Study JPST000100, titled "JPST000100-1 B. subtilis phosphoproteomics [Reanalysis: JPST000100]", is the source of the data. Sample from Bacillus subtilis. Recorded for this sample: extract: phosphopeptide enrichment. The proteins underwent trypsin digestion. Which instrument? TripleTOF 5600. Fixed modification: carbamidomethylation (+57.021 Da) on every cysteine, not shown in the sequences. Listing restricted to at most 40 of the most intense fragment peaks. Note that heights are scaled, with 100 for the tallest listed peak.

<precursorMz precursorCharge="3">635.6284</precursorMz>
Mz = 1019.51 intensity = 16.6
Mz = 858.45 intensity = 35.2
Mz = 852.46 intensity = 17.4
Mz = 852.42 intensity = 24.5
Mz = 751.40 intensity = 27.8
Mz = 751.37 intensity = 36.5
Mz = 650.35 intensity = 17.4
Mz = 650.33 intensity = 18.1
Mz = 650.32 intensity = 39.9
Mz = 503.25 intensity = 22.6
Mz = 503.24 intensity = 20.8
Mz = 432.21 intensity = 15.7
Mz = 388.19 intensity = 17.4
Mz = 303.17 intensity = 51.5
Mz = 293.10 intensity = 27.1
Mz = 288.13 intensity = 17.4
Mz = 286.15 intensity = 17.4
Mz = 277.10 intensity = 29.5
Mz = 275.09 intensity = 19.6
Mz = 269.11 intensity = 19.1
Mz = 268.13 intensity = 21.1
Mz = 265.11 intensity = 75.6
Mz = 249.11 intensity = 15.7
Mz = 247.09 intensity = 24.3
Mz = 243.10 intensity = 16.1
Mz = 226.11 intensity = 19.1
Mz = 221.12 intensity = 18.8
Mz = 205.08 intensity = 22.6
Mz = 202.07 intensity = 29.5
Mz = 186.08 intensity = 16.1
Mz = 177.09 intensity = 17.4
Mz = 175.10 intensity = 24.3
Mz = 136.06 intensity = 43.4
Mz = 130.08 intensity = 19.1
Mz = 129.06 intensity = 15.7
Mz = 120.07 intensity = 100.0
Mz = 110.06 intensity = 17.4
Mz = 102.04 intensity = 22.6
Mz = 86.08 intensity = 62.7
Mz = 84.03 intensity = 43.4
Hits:
1. EYLEGFEGQTTFAEQR (prob. 90%)
Formula: C84H121N21O30
Precursor error: +2.4 ppm
Explained intensity: 14%
Protein match: Surfactin synthase subunit 3 (srfAC, Q08787)
Location: 204-219
Organism: Bacillus subtilis
Neutral mass: 1903.863 Da
Ions assigned: 432.21: y3, 503.25: y4, 650.33: y5, 751.37: y6, 852.42: y7, 286.15: y2-NH3, 388.19: b3-H2O